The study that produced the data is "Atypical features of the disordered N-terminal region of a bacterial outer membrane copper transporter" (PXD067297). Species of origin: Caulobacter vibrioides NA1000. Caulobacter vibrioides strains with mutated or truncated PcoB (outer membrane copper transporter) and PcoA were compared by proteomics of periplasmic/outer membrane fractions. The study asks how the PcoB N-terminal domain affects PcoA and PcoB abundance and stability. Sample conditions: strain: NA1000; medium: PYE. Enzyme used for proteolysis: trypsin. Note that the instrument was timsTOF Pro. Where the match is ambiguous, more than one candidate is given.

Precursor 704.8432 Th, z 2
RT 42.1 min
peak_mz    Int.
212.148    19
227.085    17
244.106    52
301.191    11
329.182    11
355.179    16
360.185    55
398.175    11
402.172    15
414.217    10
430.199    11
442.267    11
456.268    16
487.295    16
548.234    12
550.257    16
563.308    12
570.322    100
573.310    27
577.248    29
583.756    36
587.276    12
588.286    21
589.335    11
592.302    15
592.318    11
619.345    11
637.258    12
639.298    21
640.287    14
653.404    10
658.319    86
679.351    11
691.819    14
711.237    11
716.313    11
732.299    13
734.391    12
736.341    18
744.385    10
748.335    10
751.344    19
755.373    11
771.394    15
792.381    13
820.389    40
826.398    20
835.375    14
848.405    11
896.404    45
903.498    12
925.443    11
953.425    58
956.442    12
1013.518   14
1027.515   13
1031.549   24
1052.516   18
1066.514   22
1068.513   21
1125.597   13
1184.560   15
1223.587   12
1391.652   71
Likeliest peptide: WGVLGFTANQC(+57.02)R (good, 90%)
Modified residues: carbamidomethylation on C11
Mass error: +0.1 ppm
Matched intensity: 18%
Cleavages seen: 5 of 11
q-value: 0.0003
From protein: DUF1131 domain-containing protein (CCNA_00058, A0A0H3C558)
Location: 137-148
Organism: Caulobacter vibrioides
Measured neutral mass: 1407.672 Da
Peak identities:
- y(8), 953.425
- b(2), 244.106
- y(7), 896.404
- y(4), 577.248
- y(9), 1066.514
- b(4), 456.268
- y(6)-NH3, 732.299